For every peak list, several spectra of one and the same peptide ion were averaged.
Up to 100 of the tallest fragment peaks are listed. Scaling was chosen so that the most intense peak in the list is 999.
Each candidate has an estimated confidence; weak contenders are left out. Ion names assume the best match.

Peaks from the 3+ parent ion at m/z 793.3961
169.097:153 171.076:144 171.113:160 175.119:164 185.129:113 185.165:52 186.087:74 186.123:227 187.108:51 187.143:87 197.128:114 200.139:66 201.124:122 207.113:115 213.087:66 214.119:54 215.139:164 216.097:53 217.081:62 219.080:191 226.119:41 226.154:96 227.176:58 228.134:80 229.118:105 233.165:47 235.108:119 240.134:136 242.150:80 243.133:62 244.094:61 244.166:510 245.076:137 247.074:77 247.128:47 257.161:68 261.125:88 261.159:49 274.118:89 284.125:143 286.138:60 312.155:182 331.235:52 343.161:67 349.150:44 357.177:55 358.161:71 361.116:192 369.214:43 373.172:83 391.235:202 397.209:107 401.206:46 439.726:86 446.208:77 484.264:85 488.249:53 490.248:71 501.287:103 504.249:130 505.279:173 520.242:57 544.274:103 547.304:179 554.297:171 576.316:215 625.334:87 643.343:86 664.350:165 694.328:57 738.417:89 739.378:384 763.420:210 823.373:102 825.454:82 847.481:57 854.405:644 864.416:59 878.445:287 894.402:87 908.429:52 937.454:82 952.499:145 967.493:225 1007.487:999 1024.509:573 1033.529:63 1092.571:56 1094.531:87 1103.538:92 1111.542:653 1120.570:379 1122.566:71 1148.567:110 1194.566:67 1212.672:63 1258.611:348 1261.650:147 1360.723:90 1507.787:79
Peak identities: y2 +PK = 244.17, y3 +F = 391.24, y4 +N = 505.28, y5 +A = 576.32, y6 +Y = 739.38, y7 +D = 854.41, y8 +L = 967.49, y9 +G = 1024.51, y10 +S = 1111.54, y11 +F = 1258.61, b1 +[Carbamidomethyl]-I = 171.11, b2 +A = 242.15, b4 +KM = 501.29, b5 +Y = 664.35, b6 +V = 763.42, b7 +D = 878.45, b7^2 = 439.73, b8 +E = 1007.49, b8^2 = 504.25, b9 +I = 1120.57, b16^2 = 937.45, y2-H2O = 226.15, y4-NH3 = 488.25, b9-NH3 = 1103.54, a9 = 1092.57, AN internal = 186.09, AK internal = 200.14, LD-CO internal = 201.12, FS-CO internal = 207.11, EI-CO internal = 215.14, DE-CO internal = 217.08, LD internal = 229.12, IF-CO internal = 233.17, FS internal = 235.11, EI internal = 243.13, DE internal = 245.08, IF internal = 261.16, GLD internal = 286.14, YAN internal = 349.15, DEI internal = 358.16, SGLD internal = 373.17
ID: [Carbamidomethyl]-IAKMYVDEIFSGLDYANFPK
Confidence: 50%
Alternative assignments: IAKM[Carbamidomethyl]YVDEIFSGLDYANFPK, probability 40%; IAK[Carbamidomethyl]MYVDEIFSGLDYANFPK, probability 5%
Localization is not certain.
From protein: GTP cyclohydrolase 1 (folE, P0A6T5) | Species: Escherichia coli

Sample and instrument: Taxon: Escherichia coli. The peptide ions were fragmented by HCD.